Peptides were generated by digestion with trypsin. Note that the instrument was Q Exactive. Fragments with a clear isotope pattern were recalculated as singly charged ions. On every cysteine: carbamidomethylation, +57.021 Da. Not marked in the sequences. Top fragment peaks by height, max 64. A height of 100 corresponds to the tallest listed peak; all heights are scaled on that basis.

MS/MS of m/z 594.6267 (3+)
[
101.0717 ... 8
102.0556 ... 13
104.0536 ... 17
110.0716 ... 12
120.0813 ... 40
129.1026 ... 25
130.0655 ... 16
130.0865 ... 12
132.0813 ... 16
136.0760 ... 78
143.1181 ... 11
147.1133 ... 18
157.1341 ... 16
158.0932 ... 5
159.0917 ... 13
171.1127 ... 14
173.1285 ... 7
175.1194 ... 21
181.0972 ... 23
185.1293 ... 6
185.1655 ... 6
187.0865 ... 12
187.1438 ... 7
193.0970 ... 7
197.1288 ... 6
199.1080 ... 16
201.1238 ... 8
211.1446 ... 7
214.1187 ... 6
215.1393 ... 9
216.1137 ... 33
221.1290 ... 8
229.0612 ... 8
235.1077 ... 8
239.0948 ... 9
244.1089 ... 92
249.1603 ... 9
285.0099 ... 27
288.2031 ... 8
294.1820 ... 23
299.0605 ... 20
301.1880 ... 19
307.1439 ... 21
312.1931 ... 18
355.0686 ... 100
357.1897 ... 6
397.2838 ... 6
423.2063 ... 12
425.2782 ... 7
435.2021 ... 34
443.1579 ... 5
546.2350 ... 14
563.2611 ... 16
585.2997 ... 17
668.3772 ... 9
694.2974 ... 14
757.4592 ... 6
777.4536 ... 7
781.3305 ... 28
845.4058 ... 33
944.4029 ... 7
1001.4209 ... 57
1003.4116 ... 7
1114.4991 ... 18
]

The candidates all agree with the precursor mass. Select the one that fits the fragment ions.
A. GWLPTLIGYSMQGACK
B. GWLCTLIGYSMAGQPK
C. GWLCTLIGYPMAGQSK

Option A.

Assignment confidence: secure, 99%
Assignments: 147.1133 -> y1 | 307.1439 -> y2 | 435.2021 -> y4 | 563.2611 -> y5 | 694.2974 -> y6 | 781.3305 -> y7 | 944.4029 -> y8 | 1001.4209 -> y9 | 1114.4991 -> y10 | 244.1089 -> b2 | 357.1897 -> b3 | 668.3772 -> b6 | 129.1026 -> y1-H2O | 130.0865 -> y1-NH3 | 546.2350 -> y5-NH3 | 216.1137 -> a2 | 143.1181 -> int IG-CO | 171.1127 -> int IG | 181.0972 -> int PT-H2O | 187.1438 -> int TL-CO | 197.1288 -> int TL-H2O | 199.1080 -> int PT | 211.1446 -> int LP | 215.1393 -> int TL | 294.1820 -> int LPT-H2O | 312.1931 -> int LPT | 425.2782 -> int LPTL | 101.0717 -> imm(Q) | 104.0536 -> imm(M) | 136.0760 -> imm(Y) | 159.0917 -> imm(W)